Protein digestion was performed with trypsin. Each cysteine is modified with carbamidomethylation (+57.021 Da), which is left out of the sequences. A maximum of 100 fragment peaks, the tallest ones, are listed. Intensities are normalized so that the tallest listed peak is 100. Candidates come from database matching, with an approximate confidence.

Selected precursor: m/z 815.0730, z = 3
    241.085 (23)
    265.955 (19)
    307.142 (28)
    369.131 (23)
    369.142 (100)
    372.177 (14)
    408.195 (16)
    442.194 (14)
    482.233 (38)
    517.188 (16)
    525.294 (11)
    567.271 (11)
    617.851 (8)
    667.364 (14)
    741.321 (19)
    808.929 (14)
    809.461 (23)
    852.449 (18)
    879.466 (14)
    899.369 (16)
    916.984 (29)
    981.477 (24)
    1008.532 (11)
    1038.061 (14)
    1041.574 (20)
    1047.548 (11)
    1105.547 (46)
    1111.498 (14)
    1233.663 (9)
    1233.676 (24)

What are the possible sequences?
(-17.03)-QEQLEESGGGLVKPGDTLTLTCK
P(correct): 99%

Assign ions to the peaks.
| m/z | ion |
|---|---|
| 307.142 | y2 |
| 408.195 | y3 |
| 1105.547 | y10 |
| 1233.663 | y11 |
| 808.929 | y16++ |
| 852.449 | y17++ |
| 916.984 | y18++ |
| 981.477 | y19++ |
| 1038.061 | y20++ |
| 241.085 | b2 |
| 369.142 | b3 |
| 482.233 | b4 |
| 1111.498 | b11 |
| 372.177 | internal LEE |